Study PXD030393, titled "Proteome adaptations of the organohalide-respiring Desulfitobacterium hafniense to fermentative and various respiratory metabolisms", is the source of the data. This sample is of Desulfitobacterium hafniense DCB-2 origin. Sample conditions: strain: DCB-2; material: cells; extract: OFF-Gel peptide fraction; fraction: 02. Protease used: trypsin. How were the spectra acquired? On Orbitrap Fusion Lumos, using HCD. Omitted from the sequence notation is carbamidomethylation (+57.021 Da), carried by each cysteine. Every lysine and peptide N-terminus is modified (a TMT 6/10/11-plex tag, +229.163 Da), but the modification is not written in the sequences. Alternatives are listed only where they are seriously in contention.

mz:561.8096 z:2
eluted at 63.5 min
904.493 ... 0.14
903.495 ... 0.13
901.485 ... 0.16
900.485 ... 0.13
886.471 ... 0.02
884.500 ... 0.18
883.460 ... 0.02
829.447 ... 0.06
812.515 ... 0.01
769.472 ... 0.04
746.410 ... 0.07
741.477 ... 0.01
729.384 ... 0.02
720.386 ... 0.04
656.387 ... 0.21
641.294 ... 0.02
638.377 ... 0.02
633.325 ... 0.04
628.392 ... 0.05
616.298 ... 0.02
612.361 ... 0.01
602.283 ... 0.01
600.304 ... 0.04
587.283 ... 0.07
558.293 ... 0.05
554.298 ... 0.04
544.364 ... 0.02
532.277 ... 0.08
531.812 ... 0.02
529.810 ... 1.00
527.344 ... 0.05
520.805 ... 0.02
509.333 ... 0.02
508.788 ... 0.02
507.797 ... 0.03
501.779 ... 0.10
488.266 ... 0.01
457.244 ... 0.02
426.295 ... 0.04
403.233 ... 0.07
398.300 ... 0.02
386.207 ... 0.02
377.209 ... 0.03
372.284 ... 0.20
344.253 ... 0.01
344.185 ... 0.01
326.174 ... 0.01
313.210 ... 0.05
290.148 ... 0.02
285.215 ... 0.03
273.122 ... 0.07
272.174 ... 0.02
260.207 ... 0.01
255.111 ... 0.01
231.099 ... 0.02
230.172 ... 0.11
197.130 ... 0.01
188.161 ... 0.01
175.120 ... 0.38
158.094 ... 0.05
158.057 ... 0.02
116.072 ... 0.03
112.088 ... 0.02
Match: M(ox)ITQ(deam)IDR
Match confidence: almost certain
Modifications: oxidation on M1 and deamidation on Q4
Mass error: +8.3 ppm
Intensity explained: 60%
Bond coverage: 6 of 6
From protein: Large ribosomal subunit protein uL18 (rplR, B8G1Y2)
Position in protein: 1-7
Taxon: Desulfitobacterium hafniense
Neutral mass: 1121.605 Da
Residues whose order the peaks leave open: none
Fragment ions: 175.120 = y1, 290.148 = y2, 403.233 = y3, 532.277 = y4, 633.325 = y5, 746.410 = y6, 377.209 = b1, 720.386 = b4, 158.094 = y1-17, 273.122 = y2-17, 386.207 = y3-17, 616.298 = y5-17, 729.384 = y6-17, 426.295 = b2-64, 527.344 = b3-64, 656.387 = b4-64, 769.472 = b5-64, 884.500 = b6-64, 529.810 = prec-64^2+, 326.174 = internal ITQ(deam)-18, 344.185 = internal ITQ(deam), 112.088 = Imm-R-17, 230.172 = whole tag